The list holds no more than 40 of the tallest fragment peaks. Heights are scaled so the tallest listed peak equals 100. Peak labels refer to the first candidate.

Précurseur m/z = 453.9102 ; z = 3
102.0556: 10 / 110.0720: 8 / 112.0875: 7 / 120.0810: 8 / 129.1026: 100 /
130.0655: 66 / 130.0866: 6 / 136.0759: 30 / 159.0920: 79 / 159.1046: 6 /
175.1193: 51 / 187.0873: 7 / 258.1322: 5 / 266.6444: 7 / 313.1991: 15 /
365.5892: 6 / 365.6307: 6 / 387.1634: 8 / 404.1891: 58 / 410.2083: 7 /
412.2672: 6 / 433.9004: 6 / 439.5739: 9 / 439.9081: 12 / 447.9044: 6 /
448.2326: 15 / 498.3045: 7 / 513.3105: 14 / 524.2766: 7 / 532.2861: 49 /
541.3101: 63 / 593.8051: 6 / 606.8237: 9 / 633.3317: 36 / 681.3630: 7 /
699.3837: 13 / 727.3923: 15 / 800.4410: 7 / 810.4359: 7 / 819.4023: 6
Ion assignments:
a1 129.10
imm(W) 159.09
b4 541.31
y3 404.19
y1 175.12
y4 532.29
y5 633.33
b5 727.39
prec-NH3+++ 448.23
b2 313.20
imm(E) 102.06
y3-NH3 387.16
y6++ 410.21
y4++ 266.64
imm(R-NH3) 112.09
b3 412.27
prec-H2O+++ 447.90
y9-NH3++ 593.81
y4-NH3++ 258.13
Possible identities: {"[Carbamyl]-LRVEWTKNDR": 0.85}
Monoisotopic mass: 1358.7055 Da; Intensity explained: 69%; Bonds covered: 7 of 9; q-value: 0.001; Neutral mass: 1358.709 Da; Order taken from the database: L1-R2, N8-D9

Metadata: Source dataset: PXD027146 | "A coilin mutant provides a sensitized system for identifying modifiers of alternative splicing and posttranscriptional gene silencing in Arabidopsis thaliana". Species sampled: Arabidopsis thaliana. Sample details: strain: Col-0; material: seedlings; time: 2 weeks old. Enzymatic digestion was performed using trypsin. Precursors were fragmented using HCD; instrument: Q Exactive.